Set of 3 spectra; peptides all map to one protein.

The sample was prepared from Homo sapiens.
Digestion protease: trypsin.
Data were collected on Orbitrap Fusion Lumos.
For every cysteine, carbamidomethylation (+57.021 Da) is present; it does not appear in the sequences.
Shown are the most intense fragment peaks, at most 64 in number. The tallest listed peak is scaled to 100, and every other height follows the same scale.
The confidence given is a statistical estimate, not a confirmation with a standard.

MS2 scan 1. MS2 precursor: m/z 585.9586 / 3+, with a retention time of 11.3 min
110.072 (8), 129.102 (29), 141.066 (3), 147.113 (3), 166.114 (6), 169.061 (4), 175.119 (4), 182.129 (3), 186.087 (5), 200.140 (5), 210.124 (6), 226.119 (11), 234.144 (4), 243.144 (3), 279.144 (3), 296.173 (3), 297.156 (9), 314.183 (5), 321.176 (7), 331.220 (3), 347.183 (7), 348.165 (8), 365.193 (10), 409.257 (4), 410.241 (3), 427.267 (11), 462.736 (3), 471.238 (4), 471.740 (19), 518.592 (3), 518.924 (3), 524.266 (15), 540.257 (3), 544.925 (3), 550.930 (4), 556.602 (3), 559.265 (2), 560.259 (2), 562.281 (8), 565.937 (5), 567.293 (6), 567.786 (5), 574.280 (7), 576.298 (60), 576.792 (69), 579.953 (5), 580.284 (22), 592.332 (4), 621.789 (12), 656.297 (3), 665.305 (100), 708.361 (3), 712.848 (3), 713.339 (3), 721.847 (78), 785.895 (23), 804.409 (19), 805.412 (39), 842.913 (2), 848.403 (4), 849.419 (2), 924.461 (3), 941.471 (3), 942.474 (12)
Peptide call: ANKISYQSSSTEERR (prob. 99%)
Annotation:
665.31 y11^2
721.85 y12^2
785.90 y13^2
580.28 p-NH3^3
524.27 y13^3
621.79 y10^2
427.27 b4
297.16 b3-NH3
562.28 y14^3
166.11 y2^2
314.18 b3
186.09 b2
579.95 p-H2O^3
409.26 b4-H2O
169.06 b2-NH3
175.12 y1
243.14 int(NK)
296.17 b3-H2O
540.26 y9^2
331.22 y2
410.24 b4-NH3
656.30 y11-H2O^2
712.85 y12-H2O^2
842.91 y14^2
Probable co-eluting peptide: QVHPDTGISSK, charge 2, m/z 584.80; its peaks: y1 147.11, y2 234.14, y3 321.18, b3 365.19, y6 592.33, y8 804.41, y9 941.47

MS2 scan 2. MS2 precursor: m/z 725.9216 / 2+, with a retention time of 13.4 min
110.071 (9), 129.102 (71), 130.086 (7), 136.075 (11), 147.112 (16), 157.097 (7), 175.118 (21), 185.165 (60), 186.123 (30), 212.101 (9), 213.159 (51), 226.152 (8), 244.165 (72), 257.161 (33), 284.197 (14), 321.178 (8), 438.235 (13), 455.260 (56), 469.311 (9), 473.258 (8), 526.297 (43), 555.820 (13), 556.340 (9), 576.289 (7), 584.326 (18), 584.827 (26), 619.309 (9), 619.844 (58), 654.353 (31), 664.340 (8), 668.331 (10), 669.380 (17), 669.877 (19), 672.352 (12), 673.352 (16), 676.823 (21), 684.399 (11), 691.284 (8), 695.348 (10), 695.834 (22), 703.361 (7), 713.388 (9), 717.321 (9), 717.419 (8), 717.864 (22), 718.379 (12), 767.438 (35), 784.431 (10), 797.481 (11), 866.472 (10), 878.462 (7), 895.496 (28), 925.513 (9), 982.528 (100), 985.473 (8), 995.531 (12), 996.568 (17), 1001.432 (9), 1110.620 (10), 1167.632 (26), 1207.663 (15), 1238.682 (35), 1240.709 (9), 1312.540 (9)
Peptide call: LVAGKSQIQAPNPK (prob. 99%)
Annotation:
982.53 y9
244.17 y2
129.10 y1-H2O
185.17 a2
619.84 y12^2
455.26 y4
213.16 b2
526.30 y5
1238.68 y12
767.44 y7
257.16 int(AGK)
654.35 y6
186.12 int(GK)
895.50 y8
1167.63 y11
669.88 y13^2 M+1
584.33 y11^2
669.38 y13^2
996.57 b10
147.11 y1
1207.66 b12
284.20 b3
555.82 y10^2
438.24 y4-NH3
797.48 b8
684.40 b7
1110.62 y10
469.31 b5
212.10 int(PN)
556.34 b6
226.15 y2-H2O
878.46 y8-NH3
130.09 y1-NH3

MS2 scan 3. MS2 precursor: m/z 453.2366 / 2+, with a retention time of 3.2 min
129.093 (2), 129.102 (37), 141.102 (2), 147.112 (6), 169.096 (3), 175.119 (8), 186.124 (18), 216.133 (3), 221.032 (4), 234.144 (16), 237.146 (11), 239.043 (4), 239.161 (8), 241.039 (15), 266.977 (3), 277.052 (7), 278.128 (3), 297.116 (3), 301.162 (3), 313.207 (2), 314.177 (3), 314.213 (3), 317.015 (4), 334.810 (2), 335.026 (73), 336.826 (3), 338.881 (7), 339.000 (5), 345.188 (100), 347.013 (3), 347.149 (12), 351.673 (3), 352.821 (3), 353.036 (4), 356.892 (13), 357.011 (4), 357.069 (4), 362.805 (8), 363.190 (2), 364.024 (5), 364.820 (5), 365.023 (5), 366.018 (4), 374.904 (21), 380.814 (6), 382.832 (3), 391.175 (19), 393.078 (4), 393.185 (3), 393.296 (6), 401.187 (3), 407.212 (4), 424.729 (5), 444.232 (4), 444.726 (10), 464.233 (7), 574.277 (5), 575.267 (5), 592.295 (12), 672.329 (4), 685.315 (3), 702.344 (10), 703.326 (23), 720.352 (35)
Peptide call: GKQQTESK (prob. 99%)
Annotation:
129.10 y1-H2O
720.35 y6
703.33 y6-NH3
186.12 b2
234.14 y2
592.30 y5
702.34 y6-H2O
444.73 p-NH3^2
464.23 y4
147.11 y1
424.73 y7^2
575.27 y5-NH3
574.28 y5-H2O
444.23 p-H2O^2
672.33 b6
169.10 b2-NH3
351.67 y6-H2O^2
216.13 y2-H2O
314.18 b3
363.19 y3

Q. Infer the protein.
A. Semenogelin-1 (SEMG1, P04279).

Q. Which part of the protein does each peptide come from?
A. GKQQTESK (53-60), ANKISYQSSSTEERR (283-297), LVAGKSQIQAPNPK (381-394).

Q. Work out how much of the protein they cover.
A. 8% coverage, from 37 of 462 residues.